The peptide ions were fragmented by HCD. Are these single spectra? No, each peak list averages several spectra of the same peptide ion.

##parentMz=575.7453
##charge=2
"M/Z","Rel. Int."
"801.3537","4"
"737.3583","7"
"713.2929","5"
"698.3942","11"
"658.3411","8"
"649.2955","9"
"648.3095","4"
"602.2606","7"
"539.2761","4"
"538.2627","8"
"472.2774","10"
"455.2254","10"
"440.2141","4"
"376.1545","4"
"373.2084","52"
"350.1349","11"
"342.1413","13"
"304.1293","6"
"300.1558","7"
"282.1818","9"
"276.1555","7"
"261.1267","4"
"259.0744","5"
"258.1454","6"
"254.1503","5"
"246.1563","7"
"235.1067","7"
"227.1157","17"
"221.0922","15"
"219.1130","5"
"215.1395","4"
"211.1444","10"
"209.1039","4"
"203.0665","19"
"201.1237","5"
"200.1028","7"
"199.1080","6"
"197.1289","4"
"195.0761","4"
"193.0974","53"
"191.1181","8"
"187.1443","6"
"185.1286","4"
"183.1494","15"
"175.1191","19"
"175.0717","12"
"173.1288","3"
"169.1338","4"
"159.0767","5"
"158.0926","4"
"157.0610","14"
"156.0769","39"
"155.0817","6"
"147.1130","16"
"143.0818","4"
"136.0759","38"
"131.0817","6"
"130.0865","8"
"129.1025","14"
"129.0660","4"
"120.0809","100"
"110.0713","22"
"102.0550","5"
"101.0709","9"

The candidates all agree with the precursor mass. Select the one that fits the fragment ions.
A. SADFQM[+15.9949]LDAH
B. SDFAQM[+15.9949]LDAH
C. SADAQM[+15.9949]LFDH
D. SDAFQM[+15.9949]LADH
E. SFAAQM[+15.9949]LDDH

Candidate B.

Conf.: 0.99
Fragment ions: y1 = 156.08, y2 = 227.12, y3 = 342.14, y4 = 455.23, y5 = 602.26, y7 = 801.35, b2 = 203.07, b3 = 350.13, y2-H2O = 209.10, y5-CH4SO = 538.26, y6-NH3 = 713.29, y7-CH4SO = 737.36, a2 = 175.07, int. LDA = 300.16, int. M[+15.9949]LD = 376.15, immonium Q = 101.07, immonium H = 110.07, immonium F = 120.08